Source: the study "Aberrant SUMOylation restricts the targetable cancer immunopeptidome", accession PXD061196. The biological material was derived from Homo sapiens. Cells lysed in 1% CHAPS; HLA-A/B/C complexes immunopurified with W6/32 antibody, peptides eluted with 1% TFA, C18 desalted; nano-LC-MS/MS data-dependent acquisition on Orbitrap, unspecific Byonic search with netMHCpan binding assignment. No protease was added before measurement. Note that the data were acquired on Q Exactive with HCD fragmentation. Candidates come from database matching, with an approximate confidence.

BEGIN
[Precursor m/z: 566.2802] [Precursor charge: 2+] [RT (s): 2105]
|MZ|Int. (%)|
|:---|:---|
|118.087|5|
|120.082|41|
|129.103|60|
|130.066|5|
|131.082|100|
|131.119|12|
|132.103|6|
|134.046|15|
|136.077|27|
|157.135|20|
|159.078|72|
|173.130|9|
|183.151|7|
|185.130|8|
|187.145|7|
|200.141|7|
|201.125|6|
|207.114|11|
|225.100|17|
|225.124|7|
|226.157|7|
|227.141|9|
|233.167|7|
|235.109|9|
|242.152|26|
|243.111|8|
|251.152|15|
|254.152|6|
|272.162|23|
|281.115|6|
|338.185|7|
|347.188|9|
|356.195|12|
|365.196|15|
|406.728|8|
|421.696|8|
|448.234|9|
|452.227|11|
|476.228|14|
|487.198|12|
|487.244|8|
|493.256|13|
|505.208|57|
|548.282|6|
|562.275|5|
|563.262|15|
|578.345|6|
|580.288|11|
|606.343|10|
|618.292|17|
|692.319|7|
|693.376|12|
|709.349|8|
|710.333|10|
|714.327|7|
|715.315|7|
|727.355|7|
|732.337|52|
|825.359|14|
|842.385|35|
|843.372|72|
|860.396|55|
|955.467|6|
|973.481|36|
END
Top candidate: SAIQNLHSFD
Assignment confidence: confident
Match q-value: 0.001; Protein: Eukaryotic translation initiation factor 1 (EIF1, P41567); Location: 2-11; Species: Homo sapiens
Peaks accounted for: imm F at 120.082, a2 at 131.082, y1 at 134.046, int. AI-CO at 157.135, b2 at 159.078, int. AI at 185.130, int. SF-CO at 207.114, int. HS at 225.100, int. SF at 235.109, int. IQ at 242.152, int. QN at 243.111, int. LH at 251.152, b3-H2O at 254.152, b3 at 272.162, y2 at 281.115, int. LHS at 338.185, int. IQN at 356.195, int. NLH at 365.196, y7-H2O^2 at 421.696, int. NLHS at 452.227, y4-H2O at 487.198, y8^2 at 487.244, int. QNLH at 493.256, y4 at 505.208, y5 at 618.292, y6-H2O at 714.327, y6-NH3 at 715.315, y6 at 732.337, y7-H2O at 842.385, y7-NH3 at 843.372, y7 at 860.396, y8-H2O at 955.467, y8 at 973.481